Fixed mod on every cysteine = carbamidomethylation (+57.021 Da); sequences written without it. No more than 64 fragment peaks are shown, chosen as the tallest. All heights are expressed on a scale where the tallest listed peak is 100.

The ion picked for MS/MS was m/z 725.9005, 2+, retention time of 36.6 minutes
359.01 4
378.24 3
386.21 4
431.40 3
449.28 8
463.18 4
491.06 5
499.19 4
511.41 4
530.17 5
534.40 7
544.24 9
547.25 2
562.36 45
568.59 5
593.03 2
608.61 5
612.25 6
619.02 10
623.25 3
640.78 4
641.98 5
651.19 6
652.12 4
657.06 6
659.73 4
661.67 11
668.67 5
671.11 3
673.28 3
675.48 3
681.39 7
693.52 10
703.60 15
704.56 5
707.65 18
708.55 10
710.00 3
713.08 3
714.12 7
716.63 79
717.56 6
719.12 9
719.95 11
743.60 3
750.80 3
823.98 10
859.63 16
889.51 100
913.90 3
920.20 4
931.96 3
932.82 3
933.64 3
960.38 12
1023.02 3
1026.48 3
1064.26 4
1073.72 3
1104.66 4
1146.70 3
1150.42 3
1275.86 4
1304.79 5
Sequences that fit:
1) ITYIAPPGQYSLK: 0.50
2) ITYIAPPGQYSIK: 0.50
Precursor neutral mass: 1449.786 Da
Assignments (first sequence): 378.24 b3, 534.40 a5, 544.24 b5-H2O, 562.36 b5, 619.02 y11^2, 716.63 p-H2O^2, 889.51 y8, 960.38 y9, 1073.72 y10, 1104.66 b10, 1304.79 b12

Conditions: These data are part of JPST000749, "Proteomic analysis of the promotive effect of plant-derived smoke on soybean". The sample: organism: Glycine max (soybean). enzyme=trypsin. The mass spectrometer used for acquisition was LTQ Orbitrap. The fragment scans are low resolution (about ±0.5 m/z).